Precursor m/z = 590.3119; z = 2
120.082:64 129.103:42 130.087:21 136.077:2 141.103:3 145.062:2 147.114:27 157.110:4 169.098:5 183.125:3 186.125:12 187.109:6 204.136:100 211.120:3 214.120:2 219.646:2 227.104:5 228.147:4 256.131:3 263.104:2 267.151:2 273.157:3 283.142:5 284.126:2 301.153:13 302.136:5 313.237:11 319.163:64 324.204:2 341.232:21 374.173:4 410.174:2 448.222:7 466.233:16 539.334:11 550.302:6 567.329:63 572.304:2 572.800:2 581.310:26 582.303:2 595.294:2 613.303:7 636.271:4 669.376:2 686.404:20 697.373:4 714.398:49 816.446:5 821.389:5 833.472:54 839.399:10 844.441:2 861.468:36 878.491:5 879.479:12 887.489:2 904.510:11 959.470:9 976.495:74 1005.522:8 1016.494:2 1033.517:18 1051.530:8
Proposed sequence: RALPEFFN(+0.98)GK
ID confidence: near certain, 99%
Also possible: -
Modifications: deamidation on N8
Precursor mass error: +0.7 ppm
Intensity explained: 90%
Cleavages seen: 7 of 9
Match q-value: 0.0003
From protein: SWI/SNF complex subunit SMARCC2 (LOC113499562, A0A7E5W5W6)
Protein positions: 435-444
Species: Trichoplusia ni
Precursor neutral mass: 1178.609 Da
Residues whose order the peaks leave open: R1-A2, P4-E5
Peak assignments: 120.08 = immonium F; 129.10 = y1-H2O; 130.09 = y1-NH3; 147.11 = y1; 186.13 = y2-H2O; 187.11 = y2-NH3; 204.14 = y2; 211.12 = b2-NH3; 227.10 = int PE; 228.15 = b2; 263.10 = int FN(+0.98); 301.15 = y3-H2O; 302.14 = y3-NH3; 313.24 = a3; 319.16 = y3; 324.20 = b3-NH3; 341.23 = b3; 374.17 = int PEF; 410.17 = int FFN(+0.98); 448.22 = y4-H2O; 466.23 = y4; 539.33 = a5; 550.30 = b5-NH3; 567.33 = b5; 581.31 = p-H2O²⁺; 613.30 = y5; 636.27 = int PEFFN(+0.98); 686.40 = a6; 697.37 = b6-NH3; 714.40 = b6; 821.39 = y7-H2O; 833.47 = a7; 839.40 = y7; 844.44 = b7-NH3; 861.47 = b7; 959.47 = b8-NH3; 976.50 = b8; 1005.52 = a9; 1016.49 = b9-NH3; 1033.52 = b9

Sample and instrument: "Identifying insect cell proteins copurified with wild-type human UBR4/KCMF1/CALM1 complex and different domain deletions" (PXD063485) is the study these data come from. Material from Trichoplusia ni was analysed. Experimental condition: strain: High Five cells; material: purified recombinant human UBR4/KCMF1/CALM1 complex with copurified insect proteins; extract: HisTrap affinity and size-exclusion purification. Digestion was done with trypsin. The instrument was Orbitrap Exploris 480, and the fragmentation method was HCD.